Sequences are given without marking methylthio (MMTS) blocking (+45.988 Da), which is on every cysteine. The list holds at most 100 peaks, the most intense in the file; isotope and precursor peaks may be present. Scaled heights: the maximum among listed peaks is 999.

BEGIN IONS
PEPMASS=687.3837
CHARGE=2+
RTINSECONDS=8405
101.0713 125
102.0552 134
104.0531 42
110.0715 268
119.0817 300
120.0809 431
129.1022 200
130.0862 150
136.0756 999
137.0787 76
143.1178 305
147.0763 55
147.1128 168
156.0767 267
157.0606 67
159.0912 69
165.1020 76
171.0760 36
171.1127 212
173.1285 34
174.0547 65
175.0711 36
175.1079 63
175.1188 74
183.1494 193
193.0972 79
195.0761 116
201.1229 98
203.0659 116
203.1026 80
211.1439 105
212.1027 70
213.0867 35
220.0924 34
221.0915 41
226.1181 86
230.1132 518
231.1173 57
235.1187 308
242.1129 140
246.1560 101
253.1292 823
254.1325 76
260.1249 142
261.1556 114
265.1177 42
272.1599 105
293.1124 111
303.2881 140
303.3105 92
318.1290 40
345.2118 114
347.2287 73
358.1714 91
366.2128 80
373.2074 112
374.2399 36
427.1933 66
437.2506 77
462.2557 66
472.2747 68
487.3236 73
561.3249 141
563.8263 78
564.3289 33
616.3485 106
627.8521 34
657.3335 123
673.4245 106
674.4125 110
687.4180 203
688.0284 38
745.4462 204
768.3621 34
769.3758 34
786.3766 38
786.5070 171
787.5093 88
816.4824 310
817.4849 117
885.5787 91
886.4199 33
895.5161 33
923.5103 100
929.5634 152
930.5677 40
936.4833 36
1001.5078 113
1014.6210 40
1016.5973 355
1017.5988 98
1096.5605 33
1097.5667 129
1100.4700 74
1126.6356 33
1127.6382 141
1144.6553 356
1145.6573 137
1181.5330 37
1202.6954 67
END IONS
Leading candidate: TQQSLAAIVDSLK
Confidence: 99%
Competing matches: none
Elemental formula: C59H104N16O21
Precursor mass error: -2.4 ppm
Share of listed intensity explained: 31%
Observed mass: 1372.753 Da
Order not shown by the fragments: T1-Q2, S11-L12
Peaks accounted for:
| m/z | ion |
|---|---|
| 230.11 | b2 |
| 1144.66 | y11 |
| 1016.60 | y10 |
| 816.48 | y8 |
| 745.45 | y7 |
| 129.10 | y1-H2O |
| 147.11 | y1 |
| 929.56 | y9 |
| 130.09 | y1-NH3 |
| 1127.64 | y11-NH3 |
| 561.32 | y5 |
| 1145.66 | y11 13C |
| 101.07 | imm Q |
| 817.48 | y8 13C |
| 674.41 | y6 |
| 272.16 | SLA internal |
| 1017.60 | y10 13C |
| 358.17 | b3 |
| 563.83 | y11-H2O 2+ |
| 347.23 | y3 |
| 212.10 | b2-H2O |
| 427.19 | b4-H2O |
| 462.26 | y4 |
| 231.12 | b2 13C |
| 930.57 | y9 13C |
| 213.09 | b2-NH3 |
| 627.85 | y12-H2O 2+ |
| 564.33 | y11-H2O 2+ 13C |
| 1096.56 | b11-H2O |

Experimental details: The sample derives from Mus musculus. Recorded for this sample: strain: TSGFP trophoblast stem cell line; material: trophoblast stem cells; genotype: Tbl1x-3xFlag overexpression; treatment: PD0325901; dose: 3 µM; extract: anti-FLAG co-immunoprecipitation of nuclear extract, on-bead digest; method: Q Exactive HF. enzyme=trypsin. Fragmentation was done with HCD.